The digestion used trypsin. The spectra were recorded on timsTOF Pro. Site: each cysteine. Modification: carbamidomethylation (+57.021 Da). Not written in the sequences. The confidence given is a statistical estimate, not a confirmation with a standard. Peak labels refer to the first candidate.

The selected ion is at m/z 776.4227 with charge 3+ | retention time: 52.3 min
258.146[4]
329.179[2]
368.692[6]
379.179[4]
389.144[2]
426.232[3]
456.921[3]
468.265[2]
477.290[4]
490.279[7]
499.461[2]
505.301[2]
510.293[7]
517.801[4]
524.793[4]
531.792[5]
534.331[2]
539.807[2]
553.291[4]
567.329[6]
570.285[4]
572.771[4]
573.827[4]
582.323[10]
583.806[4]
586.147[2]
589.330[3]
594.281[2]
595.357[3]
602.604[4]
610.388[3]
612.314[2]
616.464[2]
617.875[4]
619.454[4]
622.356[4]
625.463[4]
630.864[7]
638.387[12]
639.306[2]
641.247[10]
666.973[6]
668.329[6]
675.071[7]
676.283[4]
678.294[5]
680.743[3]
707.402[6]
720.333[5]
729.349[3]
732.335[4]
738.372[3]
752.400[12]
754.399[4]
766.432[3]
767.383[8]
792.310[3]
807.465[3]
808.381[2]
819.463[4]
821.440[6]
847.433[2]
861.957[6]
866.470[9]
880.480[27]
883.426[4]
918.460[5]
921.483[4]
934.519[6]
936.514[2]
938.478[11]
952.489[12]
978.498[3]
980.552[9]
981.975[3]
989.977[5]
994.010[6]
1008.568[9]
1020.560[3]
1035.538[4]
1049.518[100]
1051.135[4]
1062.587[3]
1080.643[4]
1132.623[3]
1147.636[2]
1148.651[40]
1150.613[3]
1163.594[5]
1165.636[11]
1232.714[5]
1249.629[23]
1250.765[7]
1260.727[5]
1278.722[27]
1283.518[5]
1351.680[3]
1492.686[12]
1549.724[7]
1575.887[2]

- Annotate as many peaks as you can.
  y5 (589.330), y6 (752.400), y8 (952.489), y9 (1049.518), y11 (1249.629), y18++ (994.010), b6 (638.387), b7 (766.432), b8 (880.480), b9++ (490.279), b10++ (539.807), b11 (1165.636), b12 (1278.722), b15 (1575.887), y2-NH3 (258.146), b11-H2O (1147.636), b11-NH3 (1148.651), b12-H2O (1260.727), b12-H2O++ (630.864), b17-NH3++ (918.460), a6 (610.388), internal-TVQ (329.179), internal-KPAE (426.232), internal-PAEQNV (639.306)

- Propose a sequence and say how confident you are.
  LVKPAEQNVVSIPAEYNTVQK
ID confidence: 99%